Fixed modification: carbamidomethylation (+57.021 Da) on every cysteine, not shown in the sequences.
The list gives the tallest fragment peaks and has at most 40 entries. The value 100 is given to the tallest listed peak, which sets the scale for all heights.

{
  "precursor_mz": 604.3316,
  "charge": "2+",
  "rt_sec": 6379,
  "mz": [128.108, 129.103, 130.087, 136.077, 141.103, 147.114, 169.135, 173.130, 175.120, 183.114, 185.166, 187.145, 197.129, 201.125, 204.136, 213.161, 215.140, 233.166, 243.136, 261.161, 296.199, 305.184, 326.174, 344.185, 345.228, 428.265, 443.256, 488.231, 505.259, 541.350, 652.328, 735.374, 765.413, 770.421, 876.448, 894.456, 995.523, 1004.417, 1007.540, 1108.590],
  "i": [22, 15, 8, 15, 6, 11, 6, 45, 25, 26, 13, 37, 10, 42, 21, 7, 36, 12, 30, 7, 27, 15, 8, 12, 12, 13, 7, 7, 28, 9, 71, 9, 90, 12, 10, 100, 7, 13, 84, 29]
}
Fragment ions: y7 (894.456), y6 (765.413), y8 (1007.540), y5 (652.328), a2 (173.130), b2 (201.125), int(TL-CO) (187.145), int(TL) (215.140), int(LE) (243.136), y9 (1108.590), y4 (505.259), b3-H2O (296.199), b2-H2O (183.114), y1 (175.120), int(LF-CO) (233.166), int(TLE) (344.185), y3 (345.228), y7-H2O (876.448), int(TL-H2O) (197.129), int(TLE-H2O) (326.174), int(LF) (261.161), y4-NH3 (488.231), b4 (443.256)
Top candidate: VTLELFCGIR - 0.99
Elemental formula: C54H90N14O15S; Theoretical neutral mass: 1206.6431 Da; Share of listed intensity explained: 79%; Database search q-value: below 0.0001; From protein: CRAL-TRIO domain-containing protein (A0A8R2AJK6); Residues: 50-59; Organism: Bombyx mori

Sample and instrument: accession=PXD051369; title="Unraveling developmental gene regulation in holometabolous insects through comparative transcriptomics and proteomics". Sampled organism(s): Bombyx mori. For digestion, trypsin was used. Fragment spectra were generated by HCD and measured on Orbitrap Exploris 480.